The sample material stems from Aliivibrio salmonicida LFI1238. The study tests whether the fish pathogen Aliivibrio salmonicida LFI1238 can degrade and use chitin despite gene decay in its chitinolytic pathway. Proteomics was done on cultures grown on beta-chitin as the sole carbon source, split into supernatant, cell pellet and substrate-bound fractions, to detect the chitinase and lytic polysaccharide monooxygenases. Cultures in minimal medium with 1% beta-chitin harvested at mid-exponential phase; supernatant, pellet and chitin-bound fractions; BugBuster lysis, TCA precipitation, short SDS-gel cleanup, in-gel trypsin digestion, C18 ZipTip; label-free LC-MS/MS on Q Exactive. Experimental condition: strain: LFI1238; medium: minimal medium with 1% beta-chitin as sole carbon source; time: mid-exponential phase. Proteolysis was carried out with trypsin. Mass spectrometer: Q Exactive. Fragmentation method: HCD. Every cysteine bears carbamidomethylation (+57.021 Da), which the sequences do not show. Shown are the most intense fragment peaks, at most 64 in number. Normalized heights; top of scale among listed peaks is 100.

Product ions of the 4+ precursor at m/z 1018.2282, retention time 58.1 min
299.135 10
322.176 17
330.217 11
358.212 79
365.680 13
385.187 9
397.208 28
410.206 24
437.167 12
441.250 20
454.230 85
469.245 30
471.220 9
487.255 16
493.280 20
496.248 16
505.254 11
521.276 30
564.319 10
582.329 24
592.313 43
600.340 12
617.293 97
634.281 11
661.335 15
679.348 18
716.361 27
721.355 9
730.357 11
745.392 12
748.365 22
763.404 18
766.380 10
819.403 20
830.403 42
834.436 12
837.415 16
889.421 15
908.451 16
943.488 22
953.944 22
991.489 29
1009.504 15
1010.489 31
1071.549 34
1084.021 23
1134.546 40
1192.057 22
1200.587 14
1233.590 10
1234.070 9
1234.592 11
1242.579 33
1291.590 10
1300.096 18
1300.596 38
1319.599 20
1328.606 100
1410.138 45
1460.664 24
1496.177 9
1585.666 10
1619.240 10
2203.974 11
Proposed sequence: EIPFLYASSAATYGDTDTFIEEREYEGALNVYGYSK - near certain, 99%
Precursor mass error: +1.1 ppm | Explained intensity: 75% | Backbone bonds with an ion: 24 of 35 | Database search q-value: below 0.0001 | Source protein: ADP-L-glycero-D-manno-heptose-6-epimerase (hldD, B6EPB6) | Species: Aliivibrio salmonicida | Observed mass: 4068.884 Da | Order not shown by the fragments: E1-F4, S8-A10, E22-Y25, G27-A28, Y34-K36
Peak identities:
y3 397.208
y4 454.230
y5 617.293
y6 716.361
y7 830.403
y8 943.488
y10 1071.549
y11 1200.587
y15^2 889.421
y16^2 953.944
y17^2 1010.489
y18^2 1084.021
y19^2 1134.546
y20^2 1192.057
y21^2 1242.579
y22^2 1300.096
y23^2 1328.606
y24^2 1410.138
y25^2 1460.664
y26^2 1496.177
b4 487.255
b5 600.340
b6 763.404
b7 834.436
y21-NH3^2 1234.070
y22-NH3^2 1291.590
y23-H2O^2 1319.599
b3-H2O 322.176
b4-H2O 469.245
b5-H2O 582.329
b6-H2O 745.392
internal-IPF 358.212
internal-TYGD 437.167
internal-PFLY 521.276
internal-PFLYA 592.313
internal-PFLYAS 679.348
y22^2 M+1 1300.596